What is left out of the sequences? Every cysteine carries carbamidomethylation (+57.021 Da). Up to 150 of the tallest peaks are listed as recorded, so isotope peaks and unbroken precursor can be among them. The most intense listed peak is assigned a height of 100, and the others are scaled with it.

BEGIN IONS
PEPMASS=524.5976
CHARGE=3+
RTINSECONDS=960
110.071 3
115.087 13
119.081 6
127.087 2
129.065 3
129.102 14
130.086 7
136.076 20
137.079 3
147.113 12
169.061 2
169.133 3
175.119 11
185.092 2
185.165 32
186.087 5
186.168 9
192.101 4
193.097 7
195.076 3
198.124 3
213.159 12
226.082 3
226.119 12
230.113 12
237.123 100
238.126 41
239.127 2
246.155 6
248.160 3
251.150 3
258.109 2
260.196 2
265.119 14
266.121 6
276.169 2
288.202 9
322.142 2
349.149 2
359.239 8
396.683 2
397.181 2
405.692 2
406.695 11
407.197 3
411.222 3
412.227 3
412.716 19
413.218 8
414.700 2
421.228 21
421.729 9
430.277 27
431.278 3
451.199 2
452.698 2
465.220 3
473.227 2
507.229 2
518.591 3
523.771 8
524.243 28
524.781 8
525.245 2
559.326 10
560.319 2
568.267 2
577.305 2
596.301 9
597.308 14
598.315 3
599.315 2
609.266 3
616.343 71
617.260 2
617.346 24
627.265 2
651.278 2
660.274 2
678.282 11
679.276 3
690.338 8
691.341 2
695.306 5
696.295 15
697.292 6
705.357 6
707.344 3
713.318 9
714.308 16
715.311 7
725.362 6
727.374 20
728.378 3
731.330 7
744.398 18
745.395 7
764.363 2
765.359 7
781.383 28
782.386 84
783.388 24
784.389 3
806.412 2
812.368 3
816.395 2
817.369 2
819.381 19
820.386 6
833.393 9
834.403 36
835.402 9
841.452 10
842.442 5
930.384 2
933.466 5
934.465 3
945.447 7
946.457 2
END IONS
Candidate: QNDKGTSPQGEALAR
Posterior probability: 0.99
Other contenders: n/a
PTMs: none
Calculated mass: 1570.7699 Da
Matched intensity: 30%
Bond coverage: 8 of 14
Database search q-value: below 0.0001
Observed mass: 1570.771 Da
Order not fixed by the main ion series: Q1-S7
What each peak is:
175.12  y1
226.08  b2-NH3
246.16  y2
258.11  internal GEA
359.24  y3
405.69  b8-H2O^2+
412.23  y8-H2O^2+
412.72  y8-NH3^2+
413.22  y8-NH3^2+ isotope
414.70  b8^2+
421.23  y8^2+
421.73  y8^2+ isotope
430.28  y4
431.28  y4 isotope
507.23  b10^2+
518.59  precursor-H2O^3+
559.33  y5
616.34  y6
617.35  y6 isotope
627.27  b6-NH3
690.34  b14-H2O^2+
713.32  b7-H2O
714.31  b7-NH3
715.31  b7-NH3 isotope
727.37  y7-NH3
728.38  y7-NH3 isotope
731.33  b7
744.40  y7
745.40  y7 isotope
841.45  y8
Probable co-eluting peptide: TYGQGQYTK [z=2] - y1 147.11, y2 248.16, b2 265.12, b3 322.14, y3 411.22, y5 596.30, y7 781.38

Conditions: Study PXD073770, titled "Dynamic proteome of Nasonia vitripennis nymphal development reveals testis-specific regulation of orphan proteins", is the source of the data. This one is from Nasonia vitripennis. Cleavage enzyme: trypsin. The peptides were measured on Q Exactive HF.